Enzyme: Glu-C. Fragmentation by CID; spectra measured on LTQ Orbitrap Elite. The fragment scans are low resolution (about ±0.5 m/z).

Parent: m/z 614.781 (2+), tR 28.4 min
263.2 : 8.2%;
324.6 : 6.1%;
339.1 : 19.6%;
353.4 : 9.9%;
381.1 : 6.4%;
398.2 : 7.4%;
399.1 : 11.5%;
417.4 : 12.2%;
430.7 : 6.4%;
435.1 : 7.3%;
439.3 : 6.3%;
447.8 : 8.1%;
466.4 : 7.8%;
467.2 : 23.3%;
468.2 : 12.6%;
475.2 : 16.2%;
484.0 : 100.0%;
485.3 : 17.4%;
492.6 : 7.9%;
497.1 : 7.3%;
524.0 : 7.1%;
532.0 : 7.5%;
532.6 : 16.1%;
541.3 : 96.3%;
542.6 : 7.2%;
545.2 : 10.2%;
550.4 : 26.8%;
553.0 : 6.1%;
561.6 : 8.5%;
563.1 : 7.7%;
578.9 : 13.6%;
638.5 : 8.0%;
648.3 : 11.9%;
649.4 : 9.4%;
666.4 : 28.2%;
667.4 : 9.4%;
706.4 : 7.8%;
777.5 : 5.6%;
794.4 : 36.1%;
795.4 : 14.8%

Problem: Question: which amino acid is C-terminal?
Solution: Glutamate, written E.

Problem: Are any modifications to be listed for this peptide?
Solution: Yes, this peptide has cyclisation to pyroglutamate on the N-terminus.

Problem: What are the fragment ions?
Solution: 484.0 [b9++], 541.3 [b10++], 794.4 [b7], 666.4 [b6], 550.4 [y10-H2O++], 467.2 [b4], 339.1 [b3], 795.4 [b7 13C], 648.3 [b6-H2O], 545.2 [y5-H2O], 667.4 [b6 13C], 263.2 [y2], 638.5 [a6], 563.1 [y5], 435.1 [y4], 524.0 [y9++], 439.3 [a4], 777.5 [b7-NH3]

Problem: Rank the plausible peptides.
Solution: [Gln->pyro-Glu]-QARQKAQGDDE
Confidence in the match: secure, 99%

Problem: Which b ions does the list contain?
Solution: b3, b4, b6, b7, b9 and b10.

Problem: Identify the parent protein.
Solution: Lysine--tRNA ligase, cytoplasmic (krs1, Q9UUE6), residues 519 to 529.